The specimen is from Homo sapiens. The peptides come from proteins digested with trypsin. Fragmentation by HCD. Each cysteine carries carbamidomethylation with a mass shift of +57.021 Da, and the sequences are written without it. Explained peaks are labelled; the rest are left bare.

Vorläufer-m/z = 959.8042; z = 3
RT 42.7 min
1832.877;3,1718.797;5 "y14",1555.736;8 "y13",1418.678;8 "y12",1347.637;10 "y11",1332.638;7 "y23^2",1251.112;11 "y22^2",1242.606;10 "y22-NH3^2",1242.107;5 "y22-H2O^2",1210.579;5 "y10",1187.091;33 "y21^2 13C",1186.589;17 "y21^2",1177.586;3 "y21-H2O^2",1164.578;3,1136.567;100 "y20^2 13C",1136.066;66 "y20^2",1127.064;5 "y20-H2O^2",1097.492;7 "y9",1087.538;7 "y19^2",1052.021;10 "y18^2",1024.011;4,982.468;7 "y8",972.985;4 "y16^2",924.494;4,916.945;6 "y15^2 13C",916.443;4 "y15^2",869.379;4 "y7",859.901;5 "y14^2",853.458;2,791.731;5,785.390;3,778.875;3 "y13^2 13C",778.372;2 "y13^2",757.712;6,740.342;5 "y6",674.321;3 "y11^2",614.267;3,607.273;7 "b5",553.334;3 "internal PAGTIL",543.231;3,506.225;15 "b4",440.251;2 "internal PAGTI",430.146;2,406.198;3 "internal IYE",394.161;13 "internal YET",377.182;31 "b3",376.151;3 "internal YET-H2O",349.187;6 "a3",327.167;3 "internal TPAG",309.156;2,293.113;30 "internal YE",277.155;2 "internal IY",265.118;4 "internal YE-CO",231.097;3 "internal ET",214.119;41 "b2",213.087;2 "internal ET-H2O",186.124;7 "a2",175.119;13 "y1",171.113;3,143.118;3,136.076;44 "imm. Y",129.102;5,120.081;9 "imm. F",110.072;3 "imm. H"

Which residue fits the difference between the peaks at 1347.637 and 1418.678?
Gap of 71.041 observed, consistent with residue mass 71.037 for alanine (A).

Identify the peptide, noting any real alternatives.
[+43.0058]-GIYETPAGTILYHAHLDIEAFTMDR (very high)